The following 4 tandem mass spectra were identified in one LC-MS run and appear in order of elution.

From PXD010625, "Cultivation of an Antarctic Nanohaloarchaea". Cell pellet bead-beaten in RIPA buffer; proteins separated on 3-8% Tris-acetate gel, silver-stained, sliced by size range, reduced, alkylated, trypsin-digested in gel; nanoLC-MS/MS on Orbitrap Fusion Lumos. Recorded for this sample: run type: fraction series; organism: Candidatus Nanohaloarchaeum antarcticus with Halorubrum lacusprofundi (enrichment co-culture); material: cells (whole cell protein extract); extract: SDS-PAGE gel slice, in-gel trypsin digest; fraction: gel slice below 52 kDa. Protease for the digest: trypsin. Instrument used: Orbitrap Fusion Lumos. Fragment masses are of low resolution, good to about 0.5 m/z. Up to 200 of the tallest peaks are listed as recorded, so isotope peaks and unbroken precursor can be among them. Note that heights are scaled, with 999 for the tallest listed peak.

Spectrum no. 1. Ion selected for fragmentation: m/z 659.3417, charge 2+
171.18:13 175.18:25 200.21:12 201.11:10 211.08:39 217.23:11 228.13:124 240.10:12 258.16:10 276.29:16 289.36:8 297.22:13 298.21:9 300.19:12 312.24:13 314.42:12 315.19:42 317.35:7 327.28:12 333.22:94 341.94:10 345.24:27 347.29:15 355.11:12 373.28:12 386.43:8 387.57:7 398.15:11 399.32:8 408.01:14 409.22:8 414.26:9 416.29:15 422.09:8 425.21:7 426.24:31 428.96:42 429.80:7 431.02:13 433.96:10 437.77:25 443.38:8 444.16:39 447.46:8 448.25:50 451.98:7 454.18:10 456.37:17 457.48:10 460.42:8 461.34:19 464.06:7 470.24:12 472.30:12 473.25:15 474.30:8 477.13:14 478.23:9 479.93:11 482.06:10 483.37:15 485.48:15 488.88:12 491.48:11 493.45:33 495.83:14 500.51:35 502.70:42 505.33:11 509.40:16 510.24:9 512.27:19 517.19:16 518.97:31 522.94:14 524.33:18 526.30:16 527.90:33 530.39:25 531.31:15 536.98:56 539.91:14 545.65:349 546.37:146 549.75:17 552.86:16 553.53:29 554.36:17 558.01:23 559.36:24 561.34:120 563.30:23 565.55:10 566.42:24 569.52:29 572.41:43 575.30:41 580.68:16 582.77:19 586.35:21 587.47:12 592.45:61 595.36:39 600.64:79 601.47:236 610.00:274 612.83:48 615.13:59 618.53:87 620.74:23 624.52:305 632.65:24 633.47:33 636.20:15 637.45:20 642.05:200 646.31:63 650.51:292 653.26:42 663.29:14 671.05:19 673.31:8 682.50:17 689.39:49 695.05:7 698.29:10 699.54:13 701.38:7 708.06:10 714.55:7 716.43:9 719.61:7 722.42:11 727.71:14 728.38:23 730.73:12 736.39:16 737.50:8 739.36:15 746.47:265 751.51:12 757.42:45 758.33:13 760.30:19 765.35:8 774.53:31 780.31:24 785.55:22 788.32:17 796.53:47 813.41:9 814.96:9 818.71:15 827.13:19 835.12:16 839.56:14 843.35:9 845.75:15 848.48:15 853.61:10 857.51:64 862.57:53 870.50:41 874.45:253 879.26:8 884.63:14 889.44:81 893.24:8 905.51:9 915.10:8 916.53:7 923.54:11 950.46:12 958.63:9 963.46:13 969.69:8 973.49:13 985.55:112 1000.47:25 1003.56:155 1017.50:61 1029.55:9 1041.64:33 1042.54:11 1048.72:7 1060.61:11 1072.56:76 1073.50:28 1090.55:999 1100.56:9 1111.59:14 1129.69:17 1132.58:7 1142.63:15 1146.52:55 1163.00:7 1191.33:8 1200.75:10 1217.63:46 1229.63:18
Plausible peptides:
- VQSEQGKLDSAR - firm
Mods: none; Chemical formula: C53H92N18O21; Precursor mass error: +0.3 ppm
Peak identities:
mz,ion
1090.55,y10
545.65,y10^2
650.51,precursor-H2O^2
610.00,y11^2
746.47,y7
874.45,y8
1003.56,y9
228.13,b2
561.34,y5
985.55,b9
333.22,y3
857.51,y8-NH3
448.25,y4
689.39,y6
757.42,b7
870.50,b8
211.08,b2-NH3
444.16,b4
426.24,b4-H2O
345.24,y6^2
437.77,y8^2
175.18,y1
728.38,y7-H2O
758.33,b7 M+1

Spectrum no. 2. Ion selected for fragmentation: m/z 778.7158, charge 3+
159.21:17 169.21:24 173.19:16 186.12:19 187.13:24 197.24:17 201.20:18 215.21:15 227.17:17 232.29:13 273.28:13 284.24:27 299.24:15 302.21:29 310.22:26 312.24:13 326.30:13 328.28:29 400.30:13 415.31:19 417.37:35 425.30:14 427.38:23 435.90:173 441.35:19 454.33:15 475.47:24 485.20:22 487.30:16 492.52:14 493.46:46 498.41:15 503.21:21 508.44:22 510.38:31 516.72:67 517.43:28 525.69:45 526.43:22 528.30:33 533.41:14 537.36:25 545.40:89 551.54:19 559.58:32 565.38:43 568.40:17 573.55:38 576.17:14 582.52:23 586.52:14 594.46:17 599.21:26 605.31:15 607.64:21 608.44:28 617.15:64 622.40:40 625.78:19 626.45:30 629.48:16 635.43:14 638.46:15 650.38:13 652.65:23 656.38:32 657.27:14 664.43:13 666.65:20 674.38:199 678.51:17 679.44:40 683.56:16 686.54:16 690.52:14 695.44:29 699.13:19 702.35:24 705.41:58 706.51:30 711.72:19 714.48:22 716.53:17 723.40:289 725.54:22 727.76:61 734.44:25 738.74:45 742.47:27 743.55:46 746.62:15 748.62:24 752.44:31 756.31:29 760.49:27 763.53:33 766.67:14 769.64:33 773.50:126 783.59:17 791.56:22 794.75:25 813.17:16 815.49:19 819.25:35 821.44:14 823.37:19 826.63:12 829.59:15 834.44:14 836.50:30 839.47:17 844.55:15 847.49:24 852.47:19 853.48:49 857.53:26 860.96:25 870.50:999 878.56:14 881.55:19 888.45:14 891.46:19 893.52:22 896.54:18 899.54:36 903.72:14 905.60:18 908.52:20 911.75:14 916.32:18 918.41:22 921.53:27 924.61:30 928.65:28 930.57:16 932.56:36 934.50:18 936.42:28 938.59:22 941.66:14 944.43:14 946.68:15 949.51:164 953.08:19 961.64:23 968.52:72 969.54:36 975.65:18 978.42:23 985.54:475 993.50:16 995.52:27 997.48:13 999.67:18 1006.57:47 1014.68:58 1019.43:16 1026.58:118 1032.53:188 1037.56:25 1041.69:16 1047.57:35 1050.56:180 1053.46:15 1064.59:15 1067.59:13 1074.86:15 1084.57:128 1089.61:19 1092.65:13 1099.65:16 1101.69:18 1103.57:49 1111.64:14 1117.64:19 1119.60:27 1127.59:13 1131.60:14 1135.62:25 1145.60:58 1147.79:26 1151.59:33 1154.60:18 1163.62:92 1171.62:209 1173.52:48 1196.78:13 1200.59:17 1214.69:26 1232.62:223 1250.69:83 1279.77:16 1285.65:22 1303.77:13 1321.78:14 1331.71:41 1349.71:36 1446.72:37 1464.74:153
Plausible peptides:
- NAIEHGTPETLSVDPVEQNAGR - firm
Mods: none; Chemical formula: C97H156N30O37; Precursor mass error: +0.3 ppm
Peak identities:
mz,ion
870.50,y8
985.54,y9
723.40,b7
1232.62,b12-H2O
1171.62,y11
674.38,y6
1032.53,b10-H2O
1050.56,b10
435.90,y8^2
949.51,b9
1464.74,b14
1084.57,y10
773.50,y7
1163.62,b11
545.40,y5
1250.69,b12
968.52,y9-NH3
705.41,b7-H2O
1145.60,b11-H2O
853.48,y8-NH3
565.38,b5
1331.71,b13-H2O
622.40,b6
1446.72,b14-H2O
969.54,y9-NH3 M+1
1349.71,b13
417.37,y4
528.30,y5-NH3
656.38,y6-H2O
706.51,b7-H2O M+1
657.27,y6-H2O M+1

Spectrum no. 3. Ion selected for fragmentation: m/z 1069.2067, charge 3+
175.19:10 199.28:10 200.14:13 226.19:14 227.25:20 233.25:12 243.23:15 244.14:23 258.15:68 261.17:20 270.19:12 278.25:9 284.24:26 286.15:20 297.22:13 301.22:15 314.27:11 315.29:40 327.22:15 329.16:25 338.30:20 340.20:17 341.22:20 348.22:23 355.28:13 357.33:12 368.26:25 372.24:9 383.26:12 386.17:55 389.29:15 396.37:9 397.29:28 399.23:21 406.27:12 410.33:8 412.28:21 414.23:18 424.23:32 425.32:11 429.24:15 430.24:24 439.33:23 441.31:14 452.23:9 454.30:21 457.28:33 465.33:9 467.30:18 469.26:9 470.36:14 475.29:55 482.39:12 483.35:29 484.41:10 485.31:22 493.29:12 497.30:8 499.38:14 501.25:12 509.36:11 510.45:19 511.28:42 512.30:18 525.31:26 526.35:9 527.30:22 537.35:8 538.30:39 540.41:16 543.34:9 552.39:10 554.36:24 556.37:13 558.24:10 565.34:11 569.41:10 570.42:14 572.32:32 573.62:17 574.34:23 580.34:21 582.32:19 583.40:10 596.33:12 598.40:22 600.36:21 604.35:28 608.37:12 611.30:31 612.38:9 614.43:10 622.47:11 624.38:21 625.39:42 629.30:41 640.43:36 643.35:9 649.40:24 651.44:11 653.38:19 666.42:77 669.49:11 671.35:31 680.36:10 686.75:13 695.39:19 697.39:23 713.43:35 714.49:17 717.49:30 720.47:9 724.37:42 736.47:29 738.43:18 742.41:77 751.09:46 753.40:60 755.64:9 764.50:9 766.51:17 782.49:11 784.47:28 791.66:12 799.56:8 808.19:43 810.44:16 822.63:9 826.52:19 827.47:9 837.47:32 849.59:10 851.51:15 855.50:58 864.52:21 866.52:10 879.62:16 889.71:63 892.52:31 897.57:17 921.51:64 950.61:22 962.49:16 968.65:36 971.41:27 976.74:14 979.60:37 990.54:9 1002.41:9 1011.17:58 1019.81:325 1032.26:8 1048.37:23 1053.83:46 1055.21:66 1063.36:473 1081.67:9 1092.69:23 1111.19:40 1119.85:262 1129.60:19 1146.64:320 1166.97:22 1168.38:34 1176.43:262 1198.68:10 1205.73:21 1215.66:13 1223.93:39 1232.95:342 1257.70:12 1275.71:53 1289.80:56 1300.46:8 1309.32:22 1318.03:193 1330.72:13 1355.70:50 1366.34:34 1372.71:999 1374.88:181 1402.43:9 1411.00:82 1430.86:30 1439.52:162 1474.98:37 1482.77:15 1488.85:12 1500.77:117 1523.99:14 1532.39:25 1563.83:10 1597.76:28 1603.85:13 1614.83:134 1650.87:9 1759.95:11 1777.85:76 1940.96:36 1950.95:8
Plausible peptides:
- AADAGADGLLLISPYYNKPEPQGFLEHYR - firm
Mods: none; Chemical formula: C147H217N37O44; Precursor mass error: +3.2 ppm
Peak identities:
mz,ion
1372.71,y11
1232.95,y20^2
1019.81,y16^2
1146.64,y9
1176.43,y19^2
1119.85,y18^2
1318.03,y22^2
1374.88,y23^2
1439.52,y25^2
1614.83,y13
1500.77,y12
1411.00,y24^2
742.41,b9
1777.85,y14
258.15,b3
921.51,y7
889.71,y14^2
855.50,b10
386.17,b5
475.29,y3
1275.71,y10
1355.70,y11-NH3
724.37,b9-H2O
629.30,b8
1474.98,y26^2
1940.96,y15
968.65,b11
572.32,b7
837.47,b10-H2O
611.30,b8-H2O
717.49,y5
604.35,y4
525.31,y8^2
368.26,b5-H2O
329.16,b4
1532.39,y27^2
554.36,b7-H2O
439.33,b6-H2O
950.61,b11-H2O
864.52,y6
624.38,b14-H2O^2
338.30,y2
612.38,b8-H2O M+1

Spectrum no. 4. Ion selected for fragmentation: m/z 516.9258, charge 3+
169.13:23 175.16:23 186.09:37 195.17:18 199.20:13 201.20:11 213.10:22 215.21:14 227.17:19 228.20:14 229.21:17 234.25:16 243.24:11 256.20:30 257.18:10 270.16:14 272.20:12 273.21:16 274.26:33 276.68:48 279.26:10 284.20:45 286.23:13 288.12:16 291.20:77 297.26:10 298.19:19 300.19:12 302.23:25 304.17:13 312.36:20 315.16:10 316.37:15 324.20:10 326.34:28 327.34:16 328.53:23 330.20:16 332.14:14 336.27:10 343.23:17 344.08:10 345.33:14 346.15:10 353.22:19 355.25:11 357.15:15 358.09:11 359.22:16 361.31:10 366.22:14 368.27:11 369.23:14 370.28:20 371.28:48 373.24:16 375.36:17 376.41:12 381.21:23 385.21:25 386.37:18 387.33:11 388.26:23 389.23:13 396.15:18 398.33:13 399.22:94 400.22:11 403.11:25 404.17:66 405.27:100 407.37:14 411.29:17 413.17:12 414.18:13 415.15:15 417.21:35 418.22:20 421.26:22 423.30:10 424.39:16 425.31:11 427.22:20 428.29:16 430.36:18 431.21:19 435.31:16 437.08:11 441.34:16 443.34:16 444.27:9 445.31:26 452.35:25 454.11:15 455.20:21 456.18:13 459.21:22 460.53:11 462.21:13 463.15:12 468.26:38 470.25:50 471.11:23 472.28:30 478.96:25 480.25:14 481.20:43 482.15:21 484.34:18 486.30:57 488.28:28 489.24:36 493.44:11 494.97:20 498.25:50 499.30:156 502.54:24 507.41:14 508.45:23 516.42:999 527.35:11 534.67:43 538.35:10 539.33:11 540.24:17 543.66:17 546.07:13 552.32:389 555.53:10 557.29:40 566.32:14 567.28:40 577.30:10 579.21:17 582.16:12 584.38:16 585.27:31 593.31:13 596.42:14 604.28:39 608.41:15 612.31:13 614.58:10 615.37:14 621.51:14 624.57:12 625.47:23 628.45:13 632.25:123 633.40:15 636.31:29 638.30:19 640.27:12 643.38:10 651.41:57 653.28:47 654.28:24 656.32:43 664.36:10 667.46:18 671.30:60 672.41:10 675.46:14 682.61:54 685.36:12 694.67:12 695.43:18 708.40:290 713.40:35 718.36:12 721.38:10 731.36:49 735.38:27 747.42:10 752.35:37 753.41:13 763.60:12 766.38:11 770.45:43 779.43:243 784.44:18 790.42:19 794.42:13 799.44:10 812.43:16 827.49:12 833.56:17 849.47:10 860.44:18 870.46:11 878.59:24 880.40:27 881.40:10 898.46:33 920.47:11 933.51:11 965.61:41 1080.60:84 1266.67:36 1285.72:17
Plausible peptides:
- ANPWDSVAGVFMVR - firm
Mods: none; Chemical formula: C70H105N19O19S; Precursor mass error: +0.1 ppm
Peak identities:
mz,ion
552.32,y4
708.40,y6
779.43,y7
499.30,b10^2
405.27,y3
1080.60,y10
671.30,b6
651.41,y5
682.61,y12^2
276.68,y4^2
653.28,b6-H2O
770.45,b7
965.61,y9
567.28,b5-NH3
752.35,b7-H2O
186.09,b2
1266.67,y11
898.46,b9
274.26,y2
878.59,y8
175.16,y1
753.41,b7-H2O M+1
672.41,b6 M+1